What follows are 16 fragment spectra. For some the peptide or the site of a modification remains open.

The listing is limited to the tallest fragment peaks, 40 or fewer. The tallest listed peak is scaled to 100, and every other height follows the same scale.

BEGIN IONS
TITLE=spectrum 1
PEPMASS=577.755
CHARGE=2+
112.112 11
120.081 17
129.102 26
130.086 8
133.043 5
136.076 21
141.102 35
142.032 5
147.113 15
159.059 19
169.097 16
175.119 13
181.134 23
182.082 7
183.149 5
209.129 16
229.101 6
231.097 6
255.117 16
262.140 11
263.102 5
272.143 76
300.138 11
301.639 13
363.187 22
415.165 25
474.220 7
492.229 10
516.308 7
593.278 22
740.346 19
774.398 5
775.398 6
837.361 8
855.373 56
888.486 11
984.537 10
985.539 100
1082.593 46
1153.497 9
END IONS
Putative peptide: (+26)-C(cam)LDFTETDK (highly likely)
Peak identities:
120.081,F immonium
129.102,y1-H2O
130.086,y1-NH3
133.043,C(cam) immonium
147.113,y1
159.059,a1
231.097,internal TE
262.140,y2
263.102,internal DF
272.143,a2
300.138,b2
363.187,y3
415.165,b3
474.220,y4-H2O
492.229,y4
593.278,y5
740.346,y6
837.361,y7-H2O
855.373,y7

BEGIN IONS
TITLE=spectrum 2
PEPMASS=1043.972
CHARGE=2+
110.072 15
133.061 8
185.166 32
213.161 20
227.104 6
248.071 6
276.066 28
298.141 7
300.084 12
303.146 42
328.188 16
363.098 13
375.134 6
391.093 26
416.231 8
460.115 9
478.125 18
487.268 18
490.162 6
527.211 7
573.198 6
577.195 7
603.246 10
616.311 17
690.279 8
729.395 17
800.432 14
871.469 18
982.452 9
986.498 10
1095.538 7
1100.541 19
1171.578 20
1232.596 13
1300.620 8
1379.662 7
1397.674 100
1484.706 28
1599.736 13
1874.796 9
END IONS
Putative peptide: IVDC(cam)DSPEANDAALEALHF (almost certain)
Specificity: one end was not made by the enzyme
Peak identities:
110.072,H immonium
185.166,a2
213.161,b2
227.104,internal PE
248.071,internal DC(cam)-CO
276.066,internal DC(cam)
298.141,internal PEA
303.146,y2
328.188,b3
363.098,internal C(cam)DS
375.134,internal VDC(cam)
391.093,internal DC(cam)D
416.231,y3
478.125,internal DC(cam)DS
487.268,y4
490.162,internal VDC(cam)D
527.211,internal PEAND
603.246,b5
616.311,y5
690.279,b6
729.395,y6
800.432,y7
871.469,y8
986.498,y9
1100.541,y10
1171.578,y11
1300.620,y12
1379.662,y13-H2O
1397.674,y13
1484.706,y14
1599.736,y15
1874.796,y17

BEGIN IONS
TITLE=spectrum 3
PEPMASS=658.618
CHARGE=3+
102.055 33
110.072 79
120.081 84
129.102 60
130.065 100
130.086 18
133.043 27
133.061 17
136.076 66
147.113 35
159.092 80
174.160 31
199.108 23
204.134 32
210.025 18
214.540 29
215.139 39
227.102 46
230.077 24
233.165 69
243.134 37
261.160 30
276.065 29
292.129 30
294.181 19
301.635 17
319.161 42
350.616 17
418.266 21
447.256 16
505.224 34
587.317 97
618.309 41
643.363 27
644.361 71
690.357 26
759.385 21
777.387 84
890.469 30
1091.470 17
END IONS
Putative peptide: YQFQEWGDC(cam)DPETGLK selected as M+1 (highly likely)
Peak identities:
102.055,E immonium
120.081,F immonium
129.102,y1-H2O
130.086,y1-NH3
133.043,C(cam) immonium
136.076,Y immonium
147.113,y1
159.092,W immonium
292.129,b2
418.266,y4
644.361,y6
759.385,y7
1091.470,y10

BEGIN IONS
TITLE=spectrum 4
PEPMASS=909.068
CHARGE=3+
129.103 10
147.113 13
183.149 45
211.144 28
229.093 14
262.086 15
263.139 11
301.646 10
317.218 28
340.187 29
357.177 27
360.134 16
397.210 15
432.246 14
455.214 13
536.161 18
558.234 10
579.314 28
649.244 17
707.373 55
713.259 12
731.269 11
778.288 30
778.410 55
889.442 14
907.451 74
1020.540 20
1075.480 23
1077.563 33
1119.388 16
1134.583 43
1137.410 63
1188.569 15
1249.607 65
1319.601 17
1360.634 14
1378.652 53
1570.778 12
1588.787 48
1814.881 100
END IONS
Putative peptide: NM(ox)NC(cam)IEMGGNPLEN(deam)GGIEAGAFDGLK (highly likely)
Protein's organism: Xenopus laevis
Peak identities:
129.103,y1-H2O
147.113,y1
183.149,internal PL-CO
211.144,internal PL
229.093,internal GGN
262.086,b2
317.218,y3
340.187,internal PLE
357.177,internal GGIE
360.134,internal MGGN
432.246,y4
455.214,internal PLEN(deam)
536.161,b4
579.314,y5
649.244,b5
707.373,y7
778.288,b6
778.410,y8
889.442,y9-H2O
907.451,y9
1020.540,y10
1077.563,y11
1134.583,y12
1137.410,b10
1249.607,y13
1360.634,y14-H2O
1378.652,y14
1570.778,y16-H2O
1588.787,y16

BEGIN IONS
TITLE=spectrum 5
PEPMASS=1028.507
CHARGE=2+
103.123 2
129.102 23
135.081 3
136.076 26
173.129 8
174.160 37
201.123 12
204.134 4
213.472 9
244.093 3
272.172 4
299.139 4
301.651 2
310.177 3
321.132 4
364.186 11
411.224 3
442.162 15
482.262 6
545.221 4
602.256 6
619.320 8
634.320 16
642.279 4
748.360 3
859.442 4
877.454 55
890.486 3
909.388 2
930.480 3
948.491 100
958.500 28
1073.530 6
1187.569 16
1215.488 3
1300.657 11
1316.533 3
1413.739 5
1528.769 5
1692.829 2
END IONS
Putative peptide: SLYYDLLNDPELHATYK selected as M+1 (almost certain)
Protein's organism: Xenopus laevis
Peak identities:
129.102,y1-H2O
136.076,Y immonium
173.129,a2
201.123,b2
310.177,y2
364.186,b3
411.224,y3
442.162,internal YYD
482.262,y4
619.320,y5
642.279,b5
958.500,y8
1073.530,y9
1187.569,y10
1300.657,y11
1413.739,y12
1528.769,y13

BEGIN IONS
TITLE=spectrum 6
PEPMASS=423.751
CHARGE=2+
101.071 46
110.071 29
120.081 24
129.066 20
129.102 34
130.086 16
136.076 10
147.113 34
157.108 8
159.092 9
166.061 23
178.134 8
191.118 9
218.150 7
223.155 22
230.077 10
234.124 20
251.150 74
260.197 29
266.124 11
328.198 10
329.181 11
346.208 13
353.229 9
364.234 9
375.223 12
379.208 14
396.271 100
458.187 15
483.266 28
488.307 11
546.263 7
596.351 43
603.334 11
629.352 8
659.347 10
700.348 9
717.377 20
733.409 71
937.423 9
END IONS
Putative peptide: LHLHQAK (almost certain)
Specificity: one end was not made by the enzyme
Peak identities:
101.071,Q immonium
110.071,H immonium
129.102,y1-H2O
130.086,y1-NH3
147.113,y1
218.150,y2
223.155,a2
251.150,b2
266.124,internal HQ
328.198,y3-H2O
329.181,y3-NH3
346.208,y3
364.234,b3
379.208,internal LHQ
483.266,y4
596.351,y5
629.352,b5
733.409,y6

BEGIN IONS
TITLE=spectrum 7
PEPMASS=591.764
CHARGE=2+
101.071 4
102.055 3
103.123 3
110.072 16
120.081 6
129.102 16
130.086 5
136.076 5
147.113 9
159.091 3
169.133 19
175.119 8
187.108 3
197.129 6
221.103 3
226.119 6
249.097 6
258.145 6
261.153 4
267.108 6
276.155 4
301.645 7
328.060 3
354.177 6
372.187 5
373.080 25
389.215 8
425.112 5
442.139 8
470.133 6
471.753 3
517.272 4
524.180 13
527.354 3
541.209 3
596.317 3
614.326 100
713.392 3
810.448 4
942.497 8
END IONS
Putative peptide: C(pyrocam)DNPVPQQGGK (more likely than not)
Peak identities:
101.071,Q immonium
129.102,y1-H2O
130.086,y1-NH3
147.113,y1
169.133,internal PV-CO
187.108,y2-NH3
197.129,internal PV
226.119,internal PQ
261.153,y3
354.177,internal PQQ
372.187,y4-NH3
373.080,b3
389.215,y4
442.139,a4
470.133,b4
517.272,y5
614.326,y6
713.392,y7
810.448,y8

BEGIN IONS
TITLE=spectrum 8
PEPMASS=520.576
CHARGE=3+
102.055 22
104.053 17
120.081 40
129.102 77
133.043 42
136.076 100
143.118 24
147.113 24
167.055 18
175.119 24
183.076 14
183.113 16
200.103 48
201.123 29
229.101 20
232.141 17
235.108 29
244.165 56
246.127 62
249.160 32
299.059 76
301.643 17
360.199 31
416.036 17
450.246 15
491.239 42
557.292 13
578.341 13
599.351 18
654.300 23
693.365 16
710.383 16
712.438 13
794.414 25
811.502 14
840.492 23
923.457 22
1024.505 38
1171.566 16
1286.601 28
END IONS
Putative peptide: GEKELMESYMQGR selected as M+2 (almost certain)
Peak identities:
102.055,E immonium
104.053,M immonium
136.076,Y immonium
175.119,y1
232.141,y2
246.127,y4^2
360.199,y3
491.239,y4
557.292,b5
654.300,y5

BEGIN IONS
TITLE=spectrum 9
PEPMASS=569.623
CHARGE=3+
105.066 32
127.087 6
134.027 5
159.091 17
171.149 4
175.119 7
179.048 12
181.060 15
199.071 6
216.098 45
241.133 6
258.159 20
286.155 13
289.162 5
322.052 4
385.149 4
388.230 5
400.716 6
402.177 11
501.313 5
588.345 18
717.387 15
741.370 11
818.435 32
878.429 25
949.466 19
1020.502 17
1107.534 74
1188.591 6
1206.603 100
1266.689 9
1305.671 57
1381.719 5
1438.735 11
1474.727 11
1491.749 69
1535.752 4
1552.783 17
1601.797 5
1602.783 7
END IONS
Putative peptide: GPNGDAGRP(ox)GEPGLLGAR (less likely); alternatively GPNGDAGRPGEP(ox)GLLGAR (less likely)
The fragments leave the site open.
Peak identities for the leading candidate:
127.087,a2
175.119,y1
1266.689,y13
1381.719,y14
1438.735,y15
1535.752,y16-NH3
1552.783,y16

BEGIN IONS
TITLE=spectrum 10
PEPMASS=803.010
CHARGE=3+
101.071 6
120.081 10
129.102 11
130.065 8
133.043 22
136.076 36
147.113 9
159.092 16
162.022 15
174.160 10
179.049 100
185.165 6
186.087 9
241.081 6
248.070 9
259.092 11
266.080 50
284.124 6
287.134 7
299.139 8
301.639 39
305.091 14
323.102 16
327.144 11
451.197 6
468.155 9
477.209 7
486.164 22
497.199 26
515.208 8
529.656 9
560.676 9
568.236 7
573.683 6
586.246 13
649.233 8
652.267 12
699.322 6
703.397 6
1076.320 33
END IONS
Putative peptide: EEANAALDSC(cam)VALTGQGAYYGSC(cam) (highly likely)
Specificity: one end was not made by the enzyme
Peak identities:
101.071,Q immonium
133.043,C(cam) immonium
136.076,Y immonium
179.049,y1
186.087,internal AN
241.081,b2-H2O
248.070,y2-H2O
259.092,b2
266.080,y2
287.134,internal TGQ
305.091,y3-H2O
323.102,y3
468.155,y4-H2O
486.164,y4
497.199,b5-H2O
515.208,b5
568.236,b6-H2O
586.246,b6
649.233,y5

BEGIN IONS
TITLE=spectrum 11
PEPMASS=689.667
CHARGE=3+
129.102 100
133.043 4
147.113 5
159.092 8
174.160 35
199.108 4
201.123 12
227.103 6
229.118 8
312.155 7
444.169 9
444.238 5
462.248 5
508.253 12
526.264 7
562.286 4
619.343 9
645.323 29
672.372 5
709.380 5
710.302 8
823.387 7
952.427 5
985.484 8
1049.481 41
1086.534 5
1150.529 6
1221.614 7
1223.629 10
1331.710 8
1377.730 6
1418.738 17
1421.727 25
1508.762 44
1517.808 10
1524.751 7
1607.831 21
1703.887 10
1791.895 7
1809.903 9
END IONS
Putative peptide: no confident match

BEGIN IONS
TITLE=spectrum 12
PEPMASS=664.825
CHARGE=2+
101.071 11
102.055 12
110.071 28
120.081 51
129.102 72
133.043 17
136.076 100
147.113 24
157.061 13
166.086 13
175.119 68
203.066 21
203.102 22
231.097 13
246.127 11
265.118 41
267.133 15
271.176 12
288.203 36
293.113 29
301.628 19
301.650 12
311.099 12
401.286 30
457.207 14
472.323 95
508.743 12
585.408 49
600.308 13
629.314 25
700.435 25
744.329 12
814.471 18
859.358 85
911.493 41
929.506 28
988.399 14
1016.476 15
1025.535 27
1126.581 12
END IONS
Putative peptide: SDTND(-h2o)NDIALLR (highly likely)
Peak identities:
175.119,y1
203.066,b2
271.176,y2-NH3
288.203,y2
401.286,y3
472.323,y4
585.408,y5
700.435,y6
814.471,y7
911.493,y8
1025.535,y9
1126.581,y10

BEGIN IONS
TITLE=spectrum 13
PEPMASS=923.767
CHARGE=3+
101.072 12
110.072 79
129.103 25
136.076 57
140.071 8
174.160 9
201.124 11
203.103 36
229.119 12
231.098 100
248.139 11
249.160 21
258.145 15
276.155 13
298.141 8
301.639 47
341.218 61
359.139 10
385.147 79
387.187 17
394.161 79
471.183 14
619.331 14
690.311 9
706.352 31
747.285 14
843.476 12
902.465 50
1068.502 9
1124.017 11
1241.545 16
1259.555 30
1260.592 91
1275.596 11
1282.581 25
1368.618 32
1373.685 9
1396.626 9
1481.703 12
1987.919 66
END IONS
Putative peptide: TEYIQFPEAASHLPTC(cam)PWTIEEK + a sodium ion in place of a proton (+21.982 Da) (site open) (about even)
Peak identities:
101.072,Q immonium
110.072,H immonium
129.103,y1-H2O
136.076,Y immonium
203.103,y3^2
231.098,b2
258.145,y2-H2O
276.155,y2
359.139,internal PTC(cam)
387.187,y3-H2O
394.161,b3
619.331,y5
902.465,y7
1241.545,b11-H2O
1259.555,b11
1260.592,y10
1368.618,a12
1373.685,y11
1396.626,b12
1987.919,y17

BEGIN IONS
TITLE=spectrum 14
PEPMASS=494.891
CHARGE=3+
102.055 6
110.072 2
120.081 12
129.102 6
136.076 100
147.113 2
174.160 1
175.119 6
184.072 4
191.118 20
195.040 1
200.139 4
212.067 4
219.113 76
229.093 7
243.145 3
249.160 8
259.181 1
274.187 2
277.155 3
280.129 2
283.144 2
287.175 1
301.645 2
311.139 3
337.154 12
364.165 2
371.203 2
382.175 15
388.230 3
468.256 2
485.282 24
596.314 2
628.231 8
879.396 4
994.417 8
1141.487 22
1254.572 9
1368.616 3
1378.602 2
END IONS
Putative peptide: NNIFDENEPNVR plus a sodium ion in place of a proton (+21.982 Da), site not determined (highly likely)
Protein's organism: Xenopus laevis
Peak identities:
102.055,E immonium
120.081,F immonium
175.119,y1
212.067,b2-NH3
229.093,b2
243.145,y4^2
274.187,y2
371.203,y3-NH3
388.230,y3
468.256,y4-NH3
485.282,y4
596.314,y5-H2O
994.417,y8
1141.487,y9
1254.572,y10
1368.616,y11

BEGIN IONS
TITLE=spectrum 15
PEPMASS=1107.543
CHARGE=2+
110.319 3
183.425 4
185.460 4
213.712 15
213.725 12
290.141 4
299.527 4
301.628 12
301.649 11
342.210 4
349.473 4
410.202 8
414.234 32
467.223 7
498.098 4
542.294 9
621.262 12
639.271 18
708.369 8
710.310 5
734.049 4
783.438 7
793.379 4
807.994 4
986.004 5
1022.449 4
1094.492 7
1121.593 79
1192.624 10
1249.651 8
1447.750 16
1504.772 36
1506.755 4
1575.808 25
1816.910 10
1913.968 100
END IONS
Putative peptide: GDAGPP(ox)GAAGPTGAP(ox)GPAGALGAP(ox)GPK (less likely)
Peak identities:
410.202,internal PP(ox)GAA
414.234,y4
467.223,internal PP(ox)GAAG
542.294,y6
621.262,b8-H2O
639.271,b8
710.310,b9
783.438,y9
986.004,y24^2
1022.449,b13
1121.593,y13
1192.624,y14
1249.651,y15
1447.750,y17
1504.772,y18
1575.808,y19
1816.910,y22
1913.968,y23

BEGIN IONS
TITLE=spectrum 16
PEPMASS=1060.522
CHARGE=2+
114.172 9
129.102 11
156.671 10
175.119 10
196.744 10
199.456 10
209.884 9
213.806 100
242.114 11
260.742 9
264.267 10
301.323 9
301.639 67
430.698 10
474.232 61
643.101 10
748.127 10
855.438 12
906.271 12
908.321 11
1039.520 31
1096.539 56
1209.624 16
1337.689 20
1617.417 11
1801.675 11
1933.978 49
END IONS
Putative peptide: GEP(ox)GAAGLNGALGPSGPGGIP(ox)GER (less likely)
Peak identities:
175.119,y1
242.114,internal P(ox)GA
474.232,y4
855.438,y9
1039.520,y11
1096.539,y12
1209.624,y13
1337.689,y15
1933.978,y22

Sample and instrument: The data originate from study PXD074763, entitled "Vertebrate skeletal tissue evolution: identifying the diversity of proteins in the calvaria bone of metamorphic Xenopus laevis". The analysed material came from Xenopus laevis. Proteins were digested with trypsin. The instrument was Q Exactive HF-X. Note that fragments of known charge are reported as if singly charged.